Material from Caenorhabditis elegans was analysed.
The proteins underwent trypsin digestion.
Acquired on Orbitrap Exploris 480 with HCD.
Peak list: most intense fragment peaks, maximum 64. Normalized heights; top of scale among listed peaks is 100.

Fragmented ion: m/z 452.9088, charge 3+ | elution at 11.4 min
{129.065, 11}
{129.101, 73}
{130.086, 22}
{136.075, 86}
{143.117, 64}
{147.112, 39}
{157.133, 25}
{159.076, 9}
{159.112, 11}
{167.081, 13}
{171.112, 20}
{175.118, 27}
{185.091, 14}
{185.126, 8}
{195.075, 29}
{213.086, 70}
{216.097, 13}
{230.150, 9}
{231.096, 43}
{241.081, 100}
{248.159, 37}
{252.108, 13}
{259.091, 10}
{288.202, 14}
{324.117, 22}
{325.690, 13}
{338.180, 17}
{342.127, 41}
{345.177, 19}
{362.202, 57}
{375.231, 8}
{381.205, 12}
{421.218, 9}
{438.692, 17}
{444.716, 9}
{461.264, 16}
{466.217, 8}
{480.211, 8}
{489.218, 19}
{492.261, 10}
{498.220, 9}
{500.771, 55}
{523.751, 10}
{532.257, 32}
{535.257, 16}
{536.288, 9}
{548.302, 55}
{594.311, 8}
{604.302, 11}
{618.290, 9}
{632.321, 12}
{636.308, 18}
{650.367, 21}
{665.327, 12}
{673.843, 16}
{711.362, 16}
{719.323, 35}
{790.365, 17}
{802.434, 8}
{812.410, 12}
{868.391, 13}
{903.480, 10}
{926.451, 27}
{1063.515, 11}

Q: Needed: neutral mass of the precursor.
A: Using (m/z − 1.00728) × 3, the mass is 1355.705 Da.

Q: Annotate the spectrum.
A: 147.112 (y1), 802.434 (y7), 903.480 (y8), 500.771 (y9(2+)), 536.288 (y10(2+)), 171.112 (b2), 129.101 (y1-18), 130.086 (y1-17), 492.261 (y9-17(2+)), 143.117 (a2)

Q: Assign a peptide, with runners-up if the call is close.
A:
  AVDAPTDNQAVKK, secure

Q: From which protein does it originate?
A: Protein NASP homolog 1 (nasp-1, Q17886), residues 360 to 372.

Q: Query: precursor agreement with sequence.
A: The expected m/z is 452.9088, making the error +0.1 ppm.

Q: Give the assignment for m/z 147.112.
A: m/z 147.112 is labelled y1, which refers to the last residue (K), charge 1+.

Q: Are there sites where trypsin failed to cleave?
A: Missed after K12; count 1.